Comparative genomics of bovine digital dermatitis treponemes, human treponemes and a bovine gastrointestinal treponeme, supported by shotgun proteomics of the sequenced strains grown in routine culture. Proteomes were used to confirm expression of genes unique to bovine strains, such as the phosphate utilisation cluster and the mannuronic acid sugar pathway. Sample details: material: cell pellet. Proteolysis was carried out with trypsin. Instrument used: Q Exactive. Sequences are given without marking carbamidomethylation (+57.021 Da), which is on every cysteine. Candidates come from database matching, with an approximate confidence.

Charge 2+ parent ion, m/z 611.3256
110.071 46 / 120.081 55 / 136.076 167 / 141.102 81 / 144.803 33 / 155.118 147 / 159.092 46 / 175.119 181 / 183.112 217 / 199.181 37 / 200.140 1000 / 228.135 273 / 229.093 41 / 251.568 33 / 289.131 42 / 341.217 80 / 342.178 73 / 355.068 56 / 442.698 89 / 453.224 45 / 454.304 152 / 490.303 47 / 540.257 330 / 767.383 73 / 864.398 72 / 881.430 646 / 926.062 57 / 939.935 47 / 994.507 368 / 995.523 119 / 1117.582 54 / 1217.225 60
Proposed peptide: NLLNNISFMR
Est. probability: 99%
Other possibilities: nothing close
PTMs: none | Explained intensity: 69% | Cleavages seen: 6 of 9 | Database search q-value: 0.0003 | Neutral mass: 1220.637 Da | Residues the ladder does not order: N1-L2, N5-I6, F8-M9
Assigned peaks: 175.119 y1, 453.224 y3, 540.257 y4, 767.383 y6, 881.430 y7, 994.507 y8, 228.135 b2, 341.217 b3, 289.131 y2-NH3, 864.398 y7-NH3, 200.140 a2, 229.093 int(NN), 342.178 int(LNN), 120.081 immonium F